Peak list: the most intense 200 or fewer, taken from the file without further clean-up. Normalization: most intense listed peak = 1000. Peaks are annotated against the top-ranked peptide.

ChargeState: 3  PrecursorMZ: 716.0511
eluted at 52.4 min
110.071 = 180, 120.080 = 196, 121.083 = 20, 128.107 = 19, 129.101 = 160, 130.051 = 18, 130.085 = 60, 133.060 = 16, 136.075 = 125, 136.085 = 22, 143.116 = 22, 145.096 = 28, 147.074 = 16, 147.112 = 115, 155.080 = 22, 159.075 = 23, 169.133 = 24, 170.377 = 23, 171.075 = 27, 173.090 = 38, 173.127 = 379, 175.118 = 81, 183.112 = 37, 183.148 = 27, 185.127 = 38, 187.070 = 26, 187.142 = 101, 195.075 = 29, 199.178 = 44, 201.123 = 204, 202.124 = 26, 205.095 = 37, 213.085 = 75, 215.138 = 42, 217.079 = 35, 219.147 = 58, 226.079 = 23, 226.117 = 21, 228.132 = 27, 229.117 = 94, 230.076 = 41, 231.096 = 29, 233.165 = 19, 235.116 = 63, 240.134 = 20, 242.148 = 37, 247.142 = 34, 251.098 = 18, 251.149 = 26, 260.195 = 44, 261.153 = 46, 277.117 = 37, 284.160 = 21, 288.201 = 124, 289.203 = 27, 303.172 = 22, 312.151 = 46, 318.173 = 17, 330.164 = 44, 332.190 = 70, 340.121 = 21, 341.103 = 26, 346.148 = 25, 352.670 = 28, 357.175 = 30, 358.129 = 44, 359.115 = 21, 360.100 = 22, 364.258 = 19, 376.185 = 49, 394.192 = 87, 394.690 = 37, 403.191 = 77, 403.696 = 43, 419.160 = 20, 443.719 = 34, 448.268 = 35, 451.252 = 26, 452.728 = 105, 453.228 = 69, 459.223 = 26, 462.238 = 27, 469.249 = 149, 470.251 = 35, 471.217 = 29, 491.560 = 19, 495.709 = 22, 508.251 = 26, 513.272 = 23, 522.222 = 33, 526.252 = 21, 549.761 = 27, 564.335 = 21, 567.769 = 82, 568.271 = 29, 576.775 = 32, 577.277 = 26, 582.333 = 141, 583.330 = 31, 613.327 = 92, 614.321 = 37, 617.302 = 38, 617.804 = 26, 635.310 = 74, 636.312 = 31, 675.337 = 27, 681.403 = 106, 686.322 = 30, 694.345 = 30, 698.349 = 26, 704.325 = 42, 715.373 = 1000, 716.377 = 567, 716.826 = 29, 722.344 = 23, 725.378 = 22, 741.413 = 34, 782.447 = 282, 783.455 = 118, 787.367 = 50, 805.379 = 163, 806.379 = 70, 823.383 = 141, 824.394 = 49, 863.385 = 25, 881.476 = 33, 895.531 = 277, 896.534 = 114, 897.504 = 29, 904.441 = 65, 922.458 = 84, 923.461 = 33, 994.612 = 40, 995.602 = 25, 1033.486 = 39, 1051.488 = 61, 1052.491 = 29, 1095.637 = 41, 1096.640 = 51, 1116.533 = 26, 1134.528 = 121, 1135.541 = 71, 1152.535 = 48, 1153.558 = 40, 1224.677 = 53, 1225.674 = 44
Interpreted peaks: 147.112 = y1 +K; 261.153 = y3 +GG; 332.190 = y4 +A; 469.249 = y5 +H; 582.333 = y6 +L; 681.403 = y7 +V; 782.447 = y8 +T; 895.531 = y9 +L; 448.268 = y9++; 994.612 = y10 +V; 1095.637 = y11 +T; 1224.677 = y12 +E; 235.116 = b2 +HP; 522.222 = b5 +ETG; 635.310 = b6 +I; 722.344 = b7 +S; 823.383 = b8 +T; 922.458 = b9 +V; 1051.488 = b10 +E; 526.252 = b10++; 1152.535 = b11 +T; 576.775 = b11++; 129.101 = y1-H2O; 130.085 = y1-NH3; 346.148 = b3-H2O; 617.302 = b6-H2O; 704.325 = b7-H2O; 352.670 = b7-H2O++; 805.379 = b8-H2O; 403.191 = b8-H2O++; 904.441 = b9-H2O; 452.728 = b9-H2O++; 1033.486 = b10-H2O; 1134.528 = b11-H2O; 567.769 = b11-H2O++; 694.345 = a7; 159.075 = internal TG; 173.127 = internal IS-CO; 183.112 = internal IS-H2O; 187.142 = internal LT-CO; 201.123 = internal IS; 213.085 = internal ET-H2O; 215.138 = internal LT; 229.117 = internal VE; 231.096 = internal ET; 251.149 = internal LH; 312.151 = internal TVE-H2O; 330.164 = internal TVE; 110.071 = imm. H; 202.124 = internal IS M+1; 403.696 = b8-H2O++ M+1; 453.228 = b9-H2O++ M+1; 470.251 = y5 M+1; 568.271 = b11-H2O++ M+1; 577.277 = b11++ M+1; 636.312 = b6 M+1; 783.455 = y8 M+1; 806.379 = b8-H2O M+1; 896.534 = y9 M+1; 923.461 = b9 M+1; 1052.491 = b10 M+1; 1096.640 = y11 M+1; 1135.541 = b11-H2O M+1; 1225.674 = y12 M+1
Interpretation: HPETGISTVETVLTVLHAGGK [99%]
Modified residues: none
Molecular formula: C94H156N26O31
Precursor error: -5.4 ppm
Bonds covered: 16 of 20
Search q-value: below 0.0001
Measured neutral mass: 2145.131 Da

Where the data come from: The digest was prepared with trypsin. Instrument and fragmentation method: Orbitrap Exploris 480, HCD.